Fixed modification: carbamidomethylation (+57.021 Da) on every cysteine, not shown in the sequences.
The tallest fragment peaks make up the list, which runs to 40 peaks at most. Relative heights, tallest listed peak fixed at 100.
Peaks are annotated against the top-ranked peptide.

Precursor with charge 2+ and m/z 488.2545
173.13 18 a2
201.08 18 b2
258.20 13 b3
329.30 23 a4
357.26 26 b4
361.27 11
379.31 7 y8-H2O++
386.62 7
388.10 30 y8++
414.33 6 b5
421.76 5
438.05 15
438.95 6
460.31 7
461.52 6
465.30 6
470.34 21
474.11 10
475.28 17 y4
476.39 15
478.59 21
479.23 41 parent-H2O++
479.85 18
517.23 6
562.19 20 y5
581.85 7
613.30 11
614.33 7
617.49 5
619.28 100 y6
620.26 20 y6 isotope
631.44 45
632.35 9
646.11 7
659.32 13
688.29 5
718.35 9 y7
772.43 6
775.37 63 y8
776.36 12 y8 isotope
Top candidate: SLGVGSGWGR (0.99)
Chemical formula: C42H66N14O13
Calculated monoisotopic mass: 974.4934 Da
Backbone bonds with an ion: 5 of 9
Neutral mass: 974.494 Da
Order taken from the database: S1-L2, G7-R10

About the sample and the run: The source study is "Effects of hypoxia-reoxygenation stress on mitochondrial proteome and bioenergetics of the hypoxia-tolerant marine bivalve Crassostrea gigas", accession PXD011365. Organism of origin: Magallana gigas. Experimental condition: material: gill mitochondria; extract: phosphoprotein-enriched mitochondrial proteins. Protein cleavage by trypsin. Expect fragment mass errors of up to 0.5 m/z.